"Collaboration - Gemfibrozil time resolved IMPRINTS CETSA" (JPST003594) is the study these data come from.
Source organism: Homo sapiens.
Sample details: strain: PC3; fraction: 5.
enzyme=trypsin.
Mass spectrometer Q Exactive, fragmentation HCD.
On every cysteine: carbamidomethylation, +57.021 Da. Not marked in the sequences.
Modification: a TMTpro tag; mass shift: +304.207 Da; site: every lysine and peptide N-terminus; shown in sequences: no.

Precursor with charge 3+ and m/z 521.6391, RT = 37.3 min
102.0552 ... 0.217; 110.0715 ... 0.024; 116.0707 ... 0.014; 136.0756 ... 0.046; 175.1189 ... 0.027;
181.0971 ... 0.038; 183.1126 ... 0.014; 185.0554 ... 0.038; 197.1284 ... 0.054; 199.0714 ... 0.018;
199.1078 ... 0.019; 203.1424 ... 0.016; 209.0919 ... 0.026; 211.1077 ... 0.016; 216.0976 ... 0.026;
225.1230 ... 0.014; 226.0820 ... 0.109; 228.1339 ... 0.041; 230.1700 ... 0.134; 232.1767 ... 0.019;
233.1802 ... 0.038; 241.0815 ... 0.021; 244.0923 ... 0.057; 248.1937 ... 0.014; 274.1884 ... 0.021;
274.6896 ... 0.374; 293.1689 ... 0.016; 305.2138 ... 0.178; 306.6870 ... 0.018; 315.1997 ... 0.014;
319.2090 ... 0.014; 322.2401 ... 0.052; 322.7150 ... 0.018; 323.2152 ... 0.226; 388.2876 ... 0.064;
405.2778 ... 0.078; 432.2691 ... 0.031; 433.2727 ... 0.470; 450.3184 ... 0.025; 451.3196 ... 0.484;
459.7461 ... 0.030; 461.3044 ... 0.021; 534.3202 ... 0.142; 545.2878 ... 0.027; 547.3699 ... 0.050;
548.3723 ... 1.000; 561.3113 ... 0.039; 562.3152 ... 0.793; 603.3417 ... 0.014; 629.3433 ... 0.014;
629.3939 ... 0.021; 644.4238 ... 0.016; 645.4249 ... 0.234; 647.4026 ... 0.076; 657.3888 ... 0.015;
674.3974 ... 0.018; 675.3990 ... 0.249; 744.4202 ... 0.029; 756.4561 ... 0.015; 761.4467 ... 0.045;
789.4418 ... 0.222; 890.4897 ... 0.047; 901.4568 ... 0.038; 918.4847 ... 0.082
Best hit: QELNEPPK (confidence 0.99)
PTMs: only the fixed ones; Calculated monoisotopic mass: 1561.8961 Da; Error: -0.4 ppm; Intensity explained: 82%; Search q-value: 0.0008; Protein: PDZ and LIM domain protein 1 (PDLIM1, O00151); Taxon: Homo sapiens; Precursor neutral mass: 1561.895 Da; Order not shown by the fragments: none
Ions assigned:
  451.3196 y1
  548.3723 y2
  274.6896 y2(2+)
  645.4249 y3
  323.2152 y3(2+)
  433.2727 b1
  562.3152 b2
  675.3990 b3
  789.4418 b4
  918.4847 b5
  756.4561 y4-18
  545.2878 b2-17
  657.3888 b3-18
  901.4568 b5-17
  405.2778 a1
  534.3202 a2
  647.4026 a3
  761.4467 a4
  890.4897 a5
  216.0976 int. NE-28
  226.0820 int. NE-18
  228.1339 int. LN
  244.0923 int. NE
  102.0552 imm. E
  305.2138 whole tag